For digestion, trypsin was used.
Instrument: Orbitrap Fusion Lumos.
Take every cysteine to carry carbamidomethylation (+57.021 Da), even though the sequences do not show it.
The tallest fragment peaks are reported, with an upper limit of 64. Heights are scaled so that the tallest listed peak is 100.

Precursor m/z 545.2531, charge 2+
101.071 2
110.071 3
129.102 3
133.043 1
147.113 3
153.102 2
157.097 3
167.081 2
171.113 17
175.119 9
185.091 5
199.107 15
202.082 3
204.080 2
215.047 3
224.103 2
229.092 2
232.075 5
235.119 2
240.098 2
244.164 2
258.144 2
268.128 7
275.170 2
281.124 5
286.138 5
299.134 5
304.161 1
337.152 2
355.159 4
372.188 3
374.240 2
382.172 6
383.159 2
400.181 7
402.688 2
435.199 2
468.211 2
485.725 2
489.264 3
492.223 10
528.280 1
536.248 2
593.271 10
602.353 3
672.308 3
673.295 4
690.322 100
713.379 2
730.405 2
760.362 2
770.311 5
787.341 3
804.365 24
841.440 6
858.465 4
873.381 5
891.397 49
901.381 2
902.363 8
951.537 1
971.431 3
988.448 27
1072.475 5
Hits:
1) TPSNPTGMER | very high
Elemental formula: C43H72N14O17S
Theoretical neutral mass: 1088.4921 Da
Bond coverage: 9 of 9
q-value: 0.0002
Peak annotations: {"internal PS-CO": 157.097, "internal PS-H2O": 167.081, "a2": 171.113, "y1": 175.119, "internal PS": 185.091, "b2": 199.107, "internal SN": 202.082, "a3": 258.144, "b3-H2O": 268.128, "internal PSN-H2O": 281.124, "b3": 286.138, "internal PSN": 299.134, "y2": 304.161, "y6-NH3^2": 337.152, "a4": 372.188, "b4-H2O": 382.172, "b4-NH3": 383.159, "b4": 400.181, "y7^2": 402.688, "y3": 435.199, "y9-H2O^2": 485.725, "y4": 492.223, "prec-H2O^2": 536.248, "y5": 593.271, "y6-H2O": 672.308, "y6-NH3": 673.295, "y6": 690.322, "y7-NH3": 787.341, "y7": 804.365, "y8-H2O": 873.381, "y8": 891.397, "y9-NH3": 971.431, "y9": 988.448}
Another precursor seems to contribute: ACQQLDVQK (2+), giving y1 147.113, b2 232.075, y2 275.170, y3 374.240, y4 489.264, y5 602.353, y6 730.405, y7 858.465